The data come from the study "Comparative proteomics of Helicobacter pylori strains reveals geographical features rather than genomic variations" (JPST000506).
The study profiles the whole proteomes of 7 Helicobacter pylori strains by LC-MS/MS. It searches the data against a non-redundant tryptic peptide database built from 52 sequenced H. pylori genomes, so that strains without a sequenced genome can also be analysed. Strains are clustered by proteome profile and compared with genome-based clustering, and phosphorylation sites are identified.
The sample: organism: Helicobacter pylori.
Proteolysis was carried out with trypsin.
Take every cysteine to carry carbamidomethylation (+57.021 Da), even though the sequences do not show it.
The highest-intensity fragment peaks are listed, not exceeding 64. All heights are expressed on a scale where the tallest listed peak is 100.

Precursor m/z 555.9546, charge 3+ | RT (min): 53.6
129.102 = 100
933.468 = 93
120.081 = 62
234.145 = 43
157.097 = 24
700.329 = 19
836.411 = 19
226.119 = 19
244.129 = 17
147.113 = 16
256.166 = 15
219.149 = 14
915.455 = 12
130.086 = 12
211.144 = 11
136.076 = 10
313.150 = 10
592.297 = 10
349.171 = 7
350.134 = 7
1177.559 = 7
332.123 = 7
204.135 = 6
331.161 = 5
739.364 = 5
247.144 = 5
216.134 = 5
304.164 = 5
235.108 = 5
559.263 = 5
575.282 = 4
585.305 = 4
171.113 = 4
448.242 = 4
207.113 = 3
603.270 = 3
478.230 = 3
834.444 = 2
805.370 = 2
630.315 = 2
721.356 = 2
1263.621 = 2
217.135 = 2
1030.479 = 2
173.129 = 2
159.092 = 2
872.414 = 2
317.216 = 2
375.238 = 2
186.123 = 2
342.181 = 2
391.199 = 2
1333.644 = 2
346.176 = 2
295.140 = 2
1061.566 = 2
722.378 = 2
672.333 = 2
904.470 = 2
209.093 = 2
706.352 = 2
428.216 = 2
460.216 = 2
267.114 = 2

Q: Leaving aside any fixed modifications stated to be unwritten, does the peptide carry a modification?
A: Negative.

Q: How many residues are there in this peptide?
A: Number of residues: 16.

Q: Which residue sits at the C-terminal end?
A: Lysine, i.e. K.

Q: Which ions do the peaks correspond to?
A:
* 120.081 = imm(F)
* 129.102 = a2
* 130.086 = y1-NH3
* 147.113 = y1
* 157.097 = b2
* 207.113 = int. FS-CO
* 216.134 = y2-H2O
* 219.149 = int. VF-CO
* 234.145 = y2
* 235.108 = int. FS
* 244.129 = int. DK
* 247.144 = int. VF
* 256.166 = b3
* 304.164 = int. GVF
* 331.161 = y3-H2O
* 332.123 = int. FSD-H2O
* 342.181 = int. PPF
* 349.171 = y3
* 350.134 = int. FSD
* 391.199 = int. GVFS
* 428.216 = int. SDKP
* 448.242 = y4
* 478.230 = int. FSDK
* 585.305 = int. PPFGSV
* 592.297 = y6
* 721.356 = y7-H2O
* 739.364 = y7
* 836.411 = y8
* 915.455 = y9-H2O
* 933.468 = y9
* 1061.566 = y10
* 1263.621 = y12

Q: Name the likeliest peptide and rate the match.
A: {"VGVFSDKPPFGSVDSK": "confident"}

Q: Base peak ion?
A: What appears at m/z 129.102 is a2, namely the first 2 residues (VG), charge 1+, minus CO.